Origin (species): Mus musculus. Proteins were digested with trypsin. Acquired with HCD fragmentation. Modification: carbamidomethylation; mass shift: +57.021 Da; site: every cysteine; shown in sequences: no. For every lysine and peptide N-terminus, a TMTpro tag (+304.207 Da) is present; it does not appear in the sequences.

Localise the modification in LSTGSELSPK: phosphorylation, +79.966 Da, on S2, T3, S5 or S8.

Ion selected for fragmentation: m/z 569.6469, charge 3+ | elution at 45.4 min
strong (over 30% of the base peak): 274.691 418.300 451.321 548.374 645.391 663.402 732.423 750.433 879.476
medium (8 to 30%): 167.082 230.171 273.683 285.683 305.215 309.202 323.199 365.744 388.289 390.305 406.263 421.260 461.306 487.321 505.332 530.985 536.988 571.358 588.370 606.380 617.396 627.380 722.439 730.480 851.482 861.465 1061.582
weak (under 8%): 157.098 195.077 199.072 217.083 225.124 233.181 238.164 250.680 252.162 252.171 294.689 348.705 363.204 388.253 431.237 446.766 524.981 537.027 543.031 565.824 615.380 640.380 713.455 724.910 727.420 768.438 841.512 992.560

b(5) at 750.433, b(6) at 879.476 and b(7) at 992.560 can be explained by S8 but not by S5. The signal assigned to b(4) at 663.402, b(5) at 750.433 and b(6) at 879.476 is compatible with S8 and not with T3. b(4) at 663.402, b(5) at 750.433 and b(6) at 879.476 will fit S8 but will not fit S2. The site is S8, and the peptide is written LSTGSELS(ph)PK.

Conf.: near certain
Fragment ions: {"y(1)": 451.321, "y(2)": 548.374, "y(2)^2": 274.691, "b(1)": 418.300, "b(2)": 505.332, "b(3)": 606.380, "b(4)": 663.402, "b(5)": 750.433, "b(6)": 879.476, "b(7)": 992.560, "y(3)-H3PO4": 617.396, "y(3)-H3PO4^2": 309.202, "y(4)-H3PO4": 730.480, "y(4)-H3PO4^2": 365.744, "b(2)-H2O": 487.321, "b(3)-H2O": 588.370, "b(4)-H2O": 645.391, "b(5)-H2O": 732.423, "b(6)-H2O": 861.465, "b(8)-H3PO4": 1061.582, "a(1)": 390.305, "a(5)": 722.439, "a(6)": 851.482, "prec-H3PO4^3": 536.988, "internal SE-H2O": 199.072, "internal SE": 217.083, "whole tag": 305.215}